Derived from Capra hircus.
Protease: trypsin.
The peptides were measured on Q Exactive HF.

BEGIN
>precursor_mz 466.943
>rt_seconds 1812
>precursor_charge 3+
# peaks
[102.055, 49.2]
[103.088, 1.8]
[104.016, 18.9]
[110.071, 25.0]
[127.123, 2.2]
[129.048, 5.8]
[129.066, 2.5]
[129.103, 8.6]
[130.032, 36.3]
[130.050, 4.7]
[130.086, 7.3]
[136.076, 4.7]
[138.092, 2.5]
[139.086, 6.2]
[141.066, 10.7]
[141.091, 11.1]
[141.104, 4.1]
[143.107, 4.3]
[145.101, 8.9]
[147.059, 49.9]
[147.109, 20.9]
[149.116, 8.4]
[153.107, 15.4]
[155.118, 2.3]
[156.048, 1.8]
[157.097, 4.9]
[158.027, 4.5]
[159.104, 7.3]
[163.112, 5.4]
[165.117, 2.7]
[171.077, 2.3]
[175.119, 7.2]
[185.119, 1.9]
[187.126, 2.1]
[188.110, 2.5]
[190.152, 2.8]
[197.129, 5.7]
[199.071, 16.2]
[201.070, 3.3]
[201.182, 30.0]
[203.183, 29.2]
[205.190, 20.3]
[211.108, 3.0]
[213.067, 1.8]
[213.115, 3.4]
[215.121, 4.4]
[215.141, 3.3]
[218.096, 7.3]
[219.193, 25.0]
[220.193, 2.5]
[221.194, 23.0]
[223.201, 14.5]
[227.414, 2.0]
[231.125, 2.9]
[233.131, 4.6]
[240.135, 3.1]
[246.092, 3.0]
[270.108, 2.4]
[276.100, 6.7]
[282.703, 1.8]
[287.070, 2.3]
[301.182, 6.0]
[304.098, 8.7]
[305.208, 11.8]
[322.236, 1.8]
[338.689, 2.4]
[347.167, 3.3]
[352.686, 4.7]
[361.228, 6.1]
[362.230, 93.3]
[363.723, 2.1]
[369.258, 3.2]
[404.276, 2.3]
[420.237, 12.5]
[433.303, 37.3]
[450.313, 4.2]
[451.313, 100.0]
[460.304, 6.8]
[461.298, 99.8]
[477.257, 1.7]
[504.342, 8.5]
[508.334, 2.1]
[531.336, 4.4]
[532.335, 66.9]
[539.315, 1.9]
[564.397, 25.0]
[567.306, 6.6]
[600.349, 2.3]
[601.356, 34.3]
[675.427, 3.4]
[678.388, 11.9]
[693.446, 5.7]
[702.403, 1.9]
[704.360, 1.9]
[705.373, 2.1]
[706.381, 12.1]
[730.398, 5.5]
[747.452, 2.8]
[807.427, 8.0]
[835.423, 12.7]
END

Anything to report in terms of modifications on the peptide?
Yes, an iTRAQ 8-plex tag on the N-terminus, propionamide on C4 and an iTRAQ 8-plex tag on K7.

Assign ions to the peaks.
- 451.313: y1 +K(itraq8)
- 564.397: y2 +I
- 282.703: y2++
- 362.230: b1 +(itraq8)-G
- 461.298: b2 +V
- 532.335: b3 +A
- 706.381: b4 +C(pam)
- 835.423: b5 +E
- 675.427: y3-H2O
- 433.303: a2
- 504.342: a3
- 678.388: a4
- 807.427: a5
- 102.055: Imm-E
- 305.208: cleaved tag

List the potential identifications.
(itraq8)-GVAC(pam)EIK(itraq8) (confidence 90%)

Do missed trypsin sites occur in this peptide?
No, none.

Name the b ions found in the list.
b1, b2, b3, b4 and b5.

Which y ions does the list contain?
y1 and y2.

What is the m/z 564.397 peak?
m/z 564.397 is assigned as y2, that is, the last 2 residues (IK), charge 1+.